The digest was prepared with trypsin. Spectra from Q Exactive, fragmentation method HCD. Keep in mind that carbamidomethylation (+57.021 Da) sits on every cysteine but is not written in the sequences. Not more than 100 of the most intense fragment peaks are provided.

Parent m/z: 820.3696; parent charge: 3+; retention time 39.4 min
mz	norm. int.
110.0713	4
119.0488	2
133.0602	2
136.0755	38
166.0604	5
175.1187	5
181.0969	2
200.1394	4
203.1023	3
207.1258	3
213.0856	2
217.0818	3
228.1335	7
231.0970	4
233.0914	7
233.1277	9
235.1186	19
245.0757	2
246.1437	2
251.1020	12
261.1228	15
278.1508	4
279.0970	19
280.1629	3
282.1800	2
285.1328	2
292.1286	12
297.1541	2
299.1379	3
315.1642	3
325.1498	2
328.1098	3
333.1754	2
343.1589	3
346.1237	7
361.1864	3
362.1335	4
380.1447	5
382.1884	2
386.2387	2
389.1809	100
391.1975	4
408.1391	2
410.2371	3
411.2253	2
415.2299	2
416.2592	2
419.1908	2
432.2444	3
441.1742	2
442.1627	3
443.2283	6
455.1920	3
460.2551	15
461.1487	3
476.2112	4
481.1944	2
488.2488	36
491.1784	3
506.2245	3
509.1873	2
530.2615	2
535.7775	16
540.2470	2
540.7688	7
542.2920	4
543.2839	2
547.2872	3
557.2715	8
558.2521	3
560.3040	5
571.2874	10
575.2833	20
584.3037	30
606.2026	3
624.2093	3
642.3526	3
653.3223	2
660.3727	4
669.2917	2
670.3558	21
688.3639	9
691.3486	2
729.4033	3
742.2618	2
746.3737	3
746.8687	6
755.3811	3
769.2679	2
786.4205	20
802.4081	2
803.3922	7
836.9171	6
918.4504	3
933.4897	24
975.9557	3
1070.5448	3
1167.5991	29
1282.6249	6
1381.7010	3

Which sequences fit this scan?
YDTEDYYQVDPHFGGNAALQR
Estimated probability: 99%

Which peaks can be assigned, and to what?
m/z 136.0755: imm. Y
m/z 584.3037: y11++
m/z 1167.5991: y11
m/z 933.4897: y9
m/z 786.4205: y8
m/z 279.0970: b2
m/z 535.7775: y10++
m/z 251.1020: a2
m/z 346.1237: int DTE
m/z 836.9171: y15++
m/z 1282.6249: y12
m/z 746.8687: y14-NH3++
m/z 380.1447: b3
m/z 175.1187: y1
m/z 110.0713: imm. H
m/z 362.1335: b3-H2O
m/z 391.1975: int YQV
m/z 1070.5448: y10
m/z 506.2245: int YQVD
m/z 606.2026: b5-H2O
m/z 918.4504: y16++
m/z 624.2093: b5
m/z 975.9557: y17++
m/z 746.3737: y14-H2O++
m/z 343.1589: int QVD
m/z 729.4033: y7
m/z 461.1487: int DTED
m/z 1381.7010: y13
m/z 442.1627: int DYY
m/z 755.3811: y14++
m/z 455.1920: int YYQ
m/z 491.1784: b4-H2O
m/z 509.1873: b4
m/z 769.2679: b6-H2O
m/z 481.1944: a4
m/z 408.1391: int EDY
m/z 382.1884: int PHF
m/z 416.2592: y3
m/z 691.3486: y13++

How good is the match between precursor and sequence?
theoretical_mz=820.3681; error=+1.8 ppm.

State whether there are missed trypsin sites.
No site was missed.

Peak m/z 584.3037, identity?
m/z 584.3037 is labelled y11++, which refers to the last 11 residues (PHFGGNAALQR), charge 2+.